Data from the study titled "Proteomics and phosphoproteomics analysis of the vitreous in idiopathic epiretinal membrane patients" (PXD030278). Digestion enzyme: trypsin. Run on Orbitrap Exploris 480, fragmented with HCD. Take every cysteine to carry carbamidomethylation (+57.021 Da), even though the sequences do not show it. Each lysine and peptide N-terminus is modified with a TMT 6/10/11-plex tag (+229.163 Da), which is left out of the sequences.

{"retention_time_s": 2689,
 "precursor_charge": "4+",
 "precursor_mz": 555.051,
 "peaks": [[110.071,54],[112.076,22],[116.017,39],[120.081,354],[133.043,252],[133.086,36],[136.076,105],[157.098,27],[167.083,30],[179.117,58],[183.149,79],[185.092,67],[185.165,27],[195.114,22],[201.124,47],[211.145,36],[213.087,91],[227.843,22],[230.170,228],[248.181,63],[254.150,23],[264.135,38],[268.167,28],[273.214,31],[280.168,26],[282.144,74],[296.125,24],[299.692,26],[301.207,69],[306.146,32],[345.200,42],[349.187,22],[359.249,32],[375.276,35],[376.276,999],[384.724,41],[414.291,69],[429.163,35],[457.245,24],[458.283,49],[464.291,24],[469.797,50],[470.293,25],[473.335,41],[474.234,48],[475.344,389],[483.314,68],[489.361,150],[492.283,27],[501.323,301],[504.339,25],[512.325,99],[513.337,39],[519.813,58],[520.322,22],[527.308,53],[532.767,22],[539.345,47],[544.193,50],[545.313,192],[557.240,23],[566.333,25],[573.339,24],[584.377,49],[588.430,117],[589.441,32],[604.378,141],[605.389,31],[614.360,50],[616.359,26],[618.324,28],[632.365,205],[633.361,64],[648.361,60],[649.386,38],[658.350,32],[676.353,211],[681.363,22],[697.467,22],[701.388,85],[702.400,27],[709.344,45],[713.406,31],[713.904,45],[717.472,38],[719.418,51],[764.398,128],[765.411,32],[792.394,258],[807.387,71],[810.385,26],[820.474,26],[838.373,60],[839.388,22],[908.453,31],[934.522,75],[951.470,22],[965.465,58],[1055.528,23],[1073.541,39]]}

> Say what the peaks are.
{"133.04": "imm. C(cam)", "230.17": "cleaved tag", "264.14": "PPS-H2O internal", "268.17": "PLG internal", "273.21": "a1", "282.14": "PPS internal", "301.21": "b1", "359.25": "y1-NH3", "376.28": "y1", "414.29": "b2", "473.34": "a3", "475.34": "y2", "483.31": "b3-H2O", "492.28": "PPSPL internal", "501.32": "b3", "557.24": "PLGCE internal", "588.43": "y3", "614.36": "b4-H2O", "632.37": "b4", "713.41": "y11^2", "713.90": "y11^2 13C", "717.47": "y4", "764.40": "a5", "792.39": "b5", "934.52": "y6", "1055.53": "b8-H2O", "1073.54": "b8"}

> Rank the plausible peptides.
ALSMCPPSPLGCELVK 99%

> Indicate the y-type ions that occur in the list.
y1, y2, y3, y4, y6 and y11.

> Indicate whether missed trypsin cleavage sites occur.
No missed cleavages.